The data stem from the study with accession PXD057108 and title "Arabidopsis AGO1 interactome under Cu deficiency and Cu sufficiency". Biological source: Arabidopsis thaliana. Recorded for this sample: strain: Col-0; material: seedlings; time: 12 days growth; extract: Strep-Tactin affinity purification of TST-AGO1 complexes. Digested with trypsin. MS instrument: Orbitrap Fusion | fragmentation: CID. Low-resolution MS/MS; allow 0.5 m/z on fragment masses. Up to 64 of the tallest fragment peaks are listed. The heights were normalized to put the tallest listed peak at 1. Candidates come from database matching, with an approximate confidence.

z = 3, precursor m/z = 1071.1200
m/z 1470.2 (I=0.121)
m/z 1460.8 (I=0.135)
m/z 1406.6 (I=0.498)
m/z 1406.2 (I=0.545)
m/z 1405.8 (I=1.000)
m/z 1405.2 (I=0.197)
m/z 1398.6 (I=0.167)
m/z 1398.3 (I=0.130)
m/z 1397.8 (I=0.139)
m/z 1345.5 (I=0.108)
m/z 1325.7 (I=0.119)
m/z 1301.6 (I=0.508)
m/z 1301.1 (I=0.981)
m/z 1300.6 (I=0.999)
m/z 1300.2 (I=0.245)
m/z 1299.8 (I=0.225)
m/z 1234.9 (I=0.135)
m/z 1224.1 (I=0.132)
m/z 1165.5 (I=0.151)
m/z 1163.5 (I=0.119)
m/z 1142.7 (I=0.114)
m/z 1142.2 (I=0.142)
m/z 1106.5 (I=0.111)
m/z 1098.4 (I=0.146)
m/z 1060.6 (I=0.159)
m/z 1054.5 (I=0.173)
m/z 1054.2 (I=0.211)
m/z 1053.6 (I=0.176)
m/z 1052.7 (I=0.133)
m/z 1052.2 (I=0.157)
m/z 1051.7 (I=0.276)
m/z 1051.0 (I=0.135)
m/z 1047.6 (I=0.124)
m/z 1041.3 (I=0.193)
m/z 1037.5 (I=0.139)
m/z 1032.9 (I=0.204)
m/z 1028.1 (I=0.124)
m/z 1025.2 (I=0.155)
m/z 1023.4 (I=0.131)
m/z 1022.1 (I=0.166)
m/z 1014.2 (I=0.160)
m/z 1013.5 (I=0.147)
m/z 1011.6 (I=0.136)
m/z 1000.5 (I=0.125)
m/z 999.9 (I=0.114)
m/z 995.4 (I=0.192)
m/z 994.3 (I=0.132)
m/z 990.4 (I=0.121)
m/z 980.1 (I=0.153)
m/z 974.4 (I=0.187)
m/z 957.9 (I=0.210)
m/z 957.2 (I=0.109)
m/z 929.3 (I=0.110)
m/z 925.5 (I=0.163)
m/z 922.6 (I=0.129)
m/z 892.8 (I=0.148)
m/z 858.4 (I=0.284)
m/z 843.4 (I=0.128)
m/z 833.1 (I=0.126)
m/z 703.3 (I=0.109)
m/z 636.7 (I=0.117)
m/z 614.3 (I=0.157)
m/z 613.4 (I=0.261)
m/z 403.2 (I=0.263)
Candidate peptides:
1. C[+57.0215]NQPIPC[+57.0215]SSFNHDGSIYAYAAC[+57.0215]YDWSK (90%)
Mods: carbamidomethylation on C1, carbamidomethylation on C7 and carbamidomethylation on C22 | Theoretical neutral mass: 3210.3270 Da | Backbone bonds with an ion: 8 of 26 | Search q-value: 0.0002 | From protein: Protein RAE1 (RAE1, Q38942) | Position in protein: 287-313 | Measured neutral mass: 3210.338 Da
Ion assignments: 403.2: b3, 613.4: b5, 858.4: y6, 929.3: y7, 980.1: y25+++, 1000.5: y8, 1025.2: b18++, 1106.5: b19++, 1142.2: b20++, 1163.5: y9, 1300.2: y22++, 1397.8: y11, 1405.2: y24++